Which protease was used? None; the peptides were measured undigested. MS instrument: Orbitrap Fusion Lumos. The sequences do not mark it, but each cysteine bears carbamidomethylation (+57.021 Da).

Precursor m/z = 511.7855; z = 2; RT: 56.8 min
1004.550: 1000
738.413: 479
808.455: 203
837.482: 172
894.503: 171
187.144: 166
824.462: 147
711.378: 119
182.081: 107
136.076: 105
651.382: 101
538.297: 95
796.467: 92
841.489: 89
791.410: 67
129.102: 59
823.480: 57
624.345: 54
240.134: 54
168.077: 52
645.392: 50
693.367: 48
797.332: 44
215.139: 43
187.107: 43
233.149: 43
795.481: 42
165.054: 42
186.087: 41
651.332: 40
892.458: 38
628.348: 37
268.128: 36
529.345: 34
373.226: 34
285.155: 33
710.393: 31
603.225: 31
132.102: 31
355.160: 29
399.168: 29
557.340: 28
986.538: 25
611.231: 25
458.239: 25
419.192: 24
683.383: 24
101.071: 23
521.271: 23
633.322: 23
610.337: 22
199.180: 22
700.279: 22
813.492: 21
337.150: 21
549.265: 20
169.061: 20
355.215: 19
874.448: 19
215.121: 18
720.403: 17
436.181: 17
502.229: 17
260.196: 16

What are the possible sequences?
QGVSLRSLY, probability 99%

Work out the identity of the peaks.
738.41 -> y6, 837.48 -> y7, 894.50 -> y8, 824.46 -> b8-NH3, 711.38 -> b7-NH3, 182.08 -> y1, 136.08 -> Imm-Y, 651.38 -> y5, 538.30 -> y4, 841.49 -> b8, 823.48 -> b8-H2O, 624.35 -> b6-NH3, 168.08 -> b2-H2O, 187.11 -> internal VS, 186.09 -> b2, 268.13 -> b3-NH3, 285.16 -> b3, 710.39 -> b7-H2O, 355.16 -> b4-NH3, 101.07 -> a1, 521.27 -> y4-NH3, 813.49 -> a8, 169.06 -> b2-NH3, 720.40 -> y6-H2O